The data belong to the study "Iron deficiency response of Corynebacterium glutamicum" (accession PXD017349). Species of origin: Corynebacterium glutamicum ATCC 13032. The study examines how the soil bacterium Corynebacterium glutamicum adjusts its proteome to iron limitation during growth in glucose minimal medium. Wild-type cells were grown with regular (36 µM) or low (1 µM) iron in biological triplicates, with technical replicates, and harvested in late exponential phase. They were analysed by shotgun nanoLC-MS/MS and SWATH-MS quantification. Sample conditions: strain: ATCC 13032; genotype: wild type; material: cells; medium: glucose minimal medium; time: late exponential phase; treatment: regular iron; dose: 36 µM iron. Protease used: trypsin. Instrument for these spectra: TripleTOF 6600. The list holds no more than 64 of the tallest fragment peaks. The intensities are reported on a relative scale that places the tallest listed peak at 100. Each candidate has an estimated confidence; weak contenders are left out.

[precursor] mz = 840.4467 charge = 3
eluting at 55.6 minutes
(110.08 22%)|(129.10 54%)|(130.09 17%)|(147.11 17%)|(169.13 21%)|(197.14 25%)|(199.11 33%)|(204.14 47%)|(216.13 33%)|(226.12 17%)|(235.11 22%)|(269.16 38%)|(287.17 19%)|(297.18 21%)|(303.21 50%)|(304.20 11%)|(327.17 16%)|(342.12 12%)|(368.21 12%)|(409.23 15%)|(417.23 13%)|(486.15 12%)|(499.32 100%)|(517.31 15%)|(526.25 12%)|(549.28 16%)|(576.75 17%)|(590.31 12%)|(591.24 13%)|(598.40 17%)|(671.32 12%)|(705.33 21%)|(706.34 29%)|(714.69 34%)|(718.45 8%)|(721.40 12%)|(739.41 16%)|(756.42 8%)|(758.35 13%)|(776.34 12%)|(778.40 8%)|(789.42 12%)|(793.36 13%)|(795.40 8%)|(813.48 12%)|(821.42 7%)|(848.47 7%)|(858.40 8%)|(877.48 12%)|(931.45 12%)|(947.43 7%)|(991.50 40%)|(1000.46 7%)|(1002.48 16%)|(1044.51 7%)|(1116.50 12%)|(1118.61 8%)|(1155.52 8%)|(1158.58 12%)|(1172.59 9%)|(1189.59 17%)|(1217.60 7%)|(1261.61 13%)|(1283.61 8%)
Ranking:
* SKAPQAGVHDPELAGQTSFVPVVGK: high, 90%
Mods: none
Calculated monoisotopic mass: 2518.3180 Da
Error: +0.1 ppm
Bonds covered: 10 of 24
Source protein: LexA repressor (lexA, Q8NP86)
Organism: Corynebacterium glutamicum
Peak annotations:
303.21,y3
499.32,y5
598.40,y6
1118.61,y11
216.13,b2
287.17,b3
739.41,b8
991.50,b10
1217.60,b12
1158.58,b23++
129.10,y1-H2O
756.42,y15-NH3++
199.11,b2-NH3
269.16,b3-H2O
721.40,b8-H2O
1002.48,b20-NH3++
1189.59,a12
590.31,internal PQAGVH